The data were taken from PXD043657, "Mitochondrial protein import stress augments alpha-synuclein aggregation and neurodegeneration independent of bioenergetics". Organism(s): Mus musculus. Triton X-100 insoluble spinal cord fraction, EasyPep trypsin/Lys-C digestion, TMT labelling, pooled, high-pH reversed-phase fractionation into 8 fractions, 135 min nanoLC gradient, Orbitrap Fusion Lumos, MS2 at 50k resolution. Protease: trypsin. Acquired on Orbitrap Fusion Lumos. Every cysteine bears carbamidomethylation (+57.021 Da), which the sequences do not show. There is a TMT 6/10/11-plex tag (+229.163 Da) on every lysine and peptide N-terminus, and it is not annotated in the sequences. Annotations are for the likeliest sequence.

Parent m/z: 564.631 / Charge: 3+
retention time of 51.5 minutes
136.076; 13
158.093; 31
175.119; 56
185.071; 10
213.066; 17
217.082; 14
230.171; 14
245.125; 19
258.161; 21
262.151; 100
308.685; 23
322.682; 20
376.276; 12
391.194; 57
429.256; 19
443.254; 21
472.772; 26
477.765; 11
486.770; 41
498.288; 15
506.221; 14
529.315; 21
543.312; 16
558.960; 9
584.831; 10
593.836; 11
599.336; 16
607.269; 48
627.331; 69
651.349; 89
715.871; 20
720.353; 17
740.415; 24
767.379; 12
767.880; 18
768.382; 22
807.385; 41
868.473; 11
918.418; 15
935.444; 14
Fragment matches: y1 (175.119) | y2 (262.151) | y3 (391.194) | y4 (506.221) | y5 (607.269) | y6 (720.353) | y7 (807.385) | y8 (935.444) | b2^2 (258.161) | b3^2 (322.682) | b5^2 (443.254) | b6^2 (486.770) | b7^2 (543.312) | b8^2 (593.836) | b9^2 (651.349) | b10^2 (715.871) | y1-NH3 (158.093) | y2-NH3 (245.125) | y8-NH3 (918.418) | b2-NH3 (498.288) | b3-NH3 (627.331) | b4-NH3 (740.415) | b5-NH3 (868.473) | b6-H2O^2 (477.765) | b8-H2O^2 (584.831) | p-NH3^3 (558.960) | internal-TD (217.082) | tag ion (230.171)
Shortlist:
#1 EREIQSITDESR - 99%
Mods: only the fixed ones
Calculated mass: 1690.8689 Da
Share of listed intensity explained: 80%
Cleavages seen: 10 of 11
Organism: Mus musculus
Order not fixed by the main ion series: E1-R2